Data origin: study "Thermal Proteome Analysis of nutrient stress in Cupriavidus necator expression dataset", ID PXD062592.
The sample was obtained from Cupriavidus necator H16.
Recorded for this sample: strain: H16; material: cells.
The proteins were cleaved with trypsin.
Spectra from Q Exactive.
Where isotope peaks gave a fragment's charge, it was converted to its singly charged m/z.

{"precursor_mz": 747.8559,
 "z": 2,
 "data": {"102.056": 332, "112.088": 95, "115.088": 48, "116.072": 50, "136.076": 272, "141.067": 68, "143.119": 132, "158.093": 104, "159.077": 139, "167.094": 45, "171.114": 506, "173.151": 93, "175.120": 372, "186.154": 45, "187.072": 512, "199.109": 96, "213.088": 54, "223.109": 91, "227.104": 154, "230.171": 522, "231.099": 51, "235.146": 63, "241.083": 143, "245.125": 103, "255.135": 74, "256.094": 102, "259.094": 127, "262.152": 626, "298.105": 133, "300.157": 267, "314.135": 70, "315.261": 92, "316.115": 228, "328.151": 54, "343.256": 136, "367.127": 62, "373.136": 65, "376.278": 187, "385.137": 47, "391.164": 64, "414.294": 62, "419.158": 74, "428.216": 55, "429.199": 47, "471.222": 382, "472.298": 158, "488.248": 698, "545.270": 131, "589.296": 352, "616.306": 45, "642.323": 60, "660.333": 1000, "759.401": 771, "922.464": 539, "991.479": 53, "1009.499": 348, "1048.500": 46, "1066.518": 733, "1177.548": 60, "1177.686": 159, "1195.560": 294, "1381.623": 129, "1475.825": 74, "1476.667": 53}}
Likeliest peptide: LGEEGSYVATPESR
Probability: 0.99
Modified residues: none | Calculated mass: 1493.6998 Da | Explained intensity: 79% | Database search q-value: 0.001 | Protein: 2-Keto-3-deoxygluconate kinase (kdgK, Q0K1X2) | Species: Cupriavidus necator | Measured neutral mass: 1493.697 Da | Order not fixed by the main ion series: P11-E12
Peak labels:
* 102.056 = imm E
* 112.088 = imm R-17
* 136.076 = imm Y
* 143.119 = a2
* 158.093 = y1-17
* 159.077 = int GE-28
* 171.114 = b2
* 175.120 = y1
* 187.072 = int GE
* 199.109 = int TP
* 227.104 = int PE
* 231.099 = int EE-28
* 241.083 = int EE-18
* 245.125 = y2-17
* 259.094 = int EE
* 262.152 = y2
* 298.105 = int GEE-18
* 300.157 = b3
* 314.135 = int PES
* 316.115 = int GEE
* 328.151 = int TPE
* 373.136 = int GEEG
* 429.199 = b4
* 471.222 = y4-17
* 488.248 = y4
* 589.296 = y5
* 642.323 = y6-18
* 660.333 = y6
* 759.401 = y7
* 922.464 = y8
* 991.479 = y9-18
* 1009.499 = y9
* 1048.500 = y10-18
* 1066.518 = y10
* 1177.548 = y11-18
* 1195.560 = y11
* 1381.623 = y13